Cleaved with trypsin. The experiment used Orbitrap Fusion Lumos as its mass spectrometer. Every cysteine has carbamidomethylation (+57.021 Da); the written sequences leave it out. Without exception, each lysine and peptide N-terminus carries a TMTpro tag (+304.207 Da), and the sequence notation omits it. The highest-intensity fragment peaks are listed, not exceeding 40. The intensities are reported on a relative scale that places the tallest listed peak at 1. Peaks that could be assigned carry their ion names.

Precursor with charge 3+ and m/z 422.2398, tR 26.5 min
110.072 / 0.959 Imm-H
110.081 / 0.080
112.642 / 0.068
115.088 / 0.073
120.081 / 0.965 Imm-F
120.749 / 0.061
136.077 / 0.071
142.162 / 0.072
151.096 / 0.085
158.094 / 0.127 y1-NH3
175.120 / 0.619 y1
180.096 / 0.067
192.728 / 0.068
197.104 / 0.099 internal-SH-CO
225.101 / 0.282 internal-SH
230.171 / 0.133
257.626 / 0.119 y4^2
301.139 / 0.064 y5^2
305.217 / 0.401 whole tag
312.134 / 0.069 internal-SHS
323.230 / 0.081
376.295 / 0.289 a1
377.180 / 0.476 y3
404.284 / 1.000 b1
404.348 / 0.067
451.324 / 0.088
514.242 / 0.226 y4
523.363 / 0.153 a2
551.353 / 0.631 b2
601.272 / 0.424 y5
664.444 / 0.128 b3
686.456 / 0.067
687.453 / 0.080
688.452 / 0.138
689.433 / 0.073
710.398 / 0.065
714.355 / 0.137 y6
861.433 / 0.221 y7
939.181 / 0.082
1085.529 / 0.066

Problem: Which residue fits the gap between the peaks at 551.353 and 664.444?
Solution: The interval measures 113.091 and matches leucine or isoleucine (L/I), residue mass 113.084.

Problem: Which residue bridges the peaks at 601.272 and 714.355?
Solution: Delta = 113.083; match: leucine or isoleucine (L/I) (residue mass 113.084).

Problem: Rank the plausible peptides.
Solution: VFLSHSDR [99%]

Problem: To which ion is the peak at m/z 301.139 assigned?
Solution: The ion y5^2 gives the peak at m/z 301.139; it corresponds to the last 5 residues (SHSDR), charge 2+.

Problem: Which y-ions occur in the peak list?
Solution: y1, y3, y4, y5, y6 and y7.

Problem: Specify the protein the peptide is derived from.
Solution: Cyclin-dependent kinase 19 (Cdk19, Q8BWD8), residues 84 to 91.